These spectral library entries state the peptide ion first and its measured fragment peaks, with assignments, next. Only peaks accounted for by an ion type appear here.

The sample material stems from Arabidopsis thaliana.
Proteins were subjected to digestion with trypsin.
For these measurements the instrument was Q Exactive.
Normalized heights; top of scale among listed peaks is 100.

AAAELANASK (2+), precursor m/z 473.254
84.045 : 7 [Imm-E-18]
84.081 : 34 [Imm-K-17]
86.097 : 55 [Imm-L/I]
102.055 : 17 [Imm-E]
115.087 : 100 [a2]
129.102 : 43 [y1-18]
130.086 : 19 [y1-17]
143.082 : 96 [b2]
147.113 : 35 [y1]
158.092 : 6 [int. AN-28]
173.092 : 23 [int. AE-28]
186.087 : 11 [int. AN]
201.087 : 27 [int. AE]
214.119 : 19 [b3]
234.145 : 20 [y2]
272.123 : 6 [int. AAE]
299.173 : 7 [int. LAN]
305.181 : 11 [y3]
314.171 : 6 [int. AEL]
402.195 : 2 [y4-17]
419.223 : 22 [y4]
490.262 : 29 [y5]
603.345 : 41 [y6]
714.379 : 2 [y7-18]
732.386 : 15 [y7]
803.422 : 19 [y8]
P(correct): 0.99